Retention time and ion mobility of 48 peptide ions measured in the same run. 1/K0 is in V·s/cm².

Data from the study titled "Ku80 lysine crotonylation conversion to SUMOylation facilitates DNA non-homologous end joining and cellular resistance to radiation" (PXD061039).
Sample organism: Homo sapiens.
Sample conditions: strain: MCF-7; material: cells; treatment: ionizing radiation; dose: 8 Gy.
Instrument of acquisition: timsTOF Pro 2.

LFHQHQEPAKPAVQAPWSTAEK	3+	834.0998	20.3	1.012
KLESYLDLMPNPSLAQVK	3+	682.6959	62.1	0.876
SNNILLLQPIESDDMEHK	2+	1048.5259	53.0	1.220
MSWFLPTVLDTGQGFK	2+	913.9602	81.6	1.144
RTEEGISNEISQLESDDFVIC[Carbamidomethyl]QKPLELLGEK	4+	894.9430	77.6	0.944
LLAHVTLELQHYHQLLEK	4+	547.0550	43.7	0.826
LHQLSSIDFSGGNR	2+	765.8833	23.7	1.028
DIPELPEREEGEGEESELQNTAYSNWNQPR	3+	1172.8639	51.4	1.086
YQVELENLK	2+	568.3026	30.0	0.916
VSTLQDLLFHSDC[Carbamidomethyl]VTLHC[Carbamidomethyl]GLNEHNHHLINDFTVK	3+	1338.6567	59.6	1.208
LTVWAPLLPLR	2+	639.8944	78.4	0.942
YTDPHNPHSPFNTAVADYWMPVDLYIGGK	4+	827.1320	76.9	0.885
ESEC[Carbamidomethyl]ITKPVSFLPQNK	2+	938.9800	34.3	1.157
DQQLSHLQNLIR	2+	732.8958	37.6	1.055
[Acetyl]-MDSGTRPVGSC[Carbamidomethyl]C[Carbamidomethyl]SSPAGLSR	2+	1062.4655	24.0	1.186
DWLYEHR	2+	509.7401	17.7	0.859
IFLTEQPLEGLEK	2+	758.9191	57.2	1.042
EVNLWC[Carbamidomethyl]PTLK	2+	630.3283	46.8	0.931
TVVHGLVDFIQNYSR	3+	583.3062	58.1	0.837
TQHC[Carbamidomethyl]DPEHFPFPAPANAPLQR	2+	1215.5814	37.7	1.270
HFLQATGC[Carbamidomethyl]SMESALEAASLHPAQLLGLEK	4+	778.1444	77.3	1.035
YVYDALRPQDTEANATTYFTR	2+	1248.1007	48.3	1.292
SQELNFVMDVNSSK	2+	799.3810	43.8	1.038
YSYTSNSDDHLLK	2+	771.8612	15.5	1.064
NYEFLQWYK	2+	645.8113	57.0	0.949
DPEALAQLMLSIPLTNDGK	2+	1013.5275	86.1	1.246
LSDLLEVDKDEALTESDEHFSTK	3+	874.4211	46.4	1.104
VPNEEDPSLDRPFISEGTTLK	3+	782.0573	42.2	0.958
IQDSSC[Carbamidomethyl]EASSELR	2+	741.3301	9.3	0.983
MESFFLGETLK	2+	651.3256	57.3	0.963
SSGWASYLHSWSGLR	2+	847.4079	55.0	1.113
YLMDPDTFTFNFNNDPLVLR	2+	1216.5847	83.9	1.295
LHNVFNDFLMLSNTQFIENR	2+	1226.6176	79.0	1.330
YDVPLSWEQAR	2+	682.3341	43.8	0.977
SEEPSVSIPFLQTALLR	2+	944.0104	80.9	1.159
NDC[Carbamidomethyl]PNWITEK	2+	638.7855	21.2	0.934
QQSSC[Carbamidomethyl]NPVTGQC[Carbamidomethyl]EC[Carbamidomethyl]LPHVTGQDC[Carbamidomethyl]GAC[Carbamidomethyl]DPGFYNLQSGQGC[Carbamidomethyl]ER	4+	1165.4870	45.6	0.968
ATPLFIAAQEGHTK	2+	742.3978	23.6	1.082
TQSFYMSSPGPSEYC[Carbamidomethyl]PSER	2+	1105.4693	34.6	1.206
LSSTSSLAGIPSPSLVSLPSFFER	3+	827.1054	83.4	0.977
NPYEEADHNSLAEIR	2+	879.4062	22.2	1.104
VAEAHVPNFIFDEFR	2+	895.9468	62.1	1.125
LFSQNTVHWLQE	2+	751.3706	49.7	1.024
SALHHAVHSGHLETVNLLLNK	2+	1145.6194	22.8	1.294
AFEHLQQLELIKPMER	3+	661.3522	45.8	0.963
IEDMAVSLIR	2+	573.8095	44.5	0.902
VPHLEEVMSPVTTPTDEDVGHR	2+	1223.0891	37.2	1.292
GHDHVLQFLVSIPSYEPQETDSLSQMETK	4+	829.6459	69.4	0.907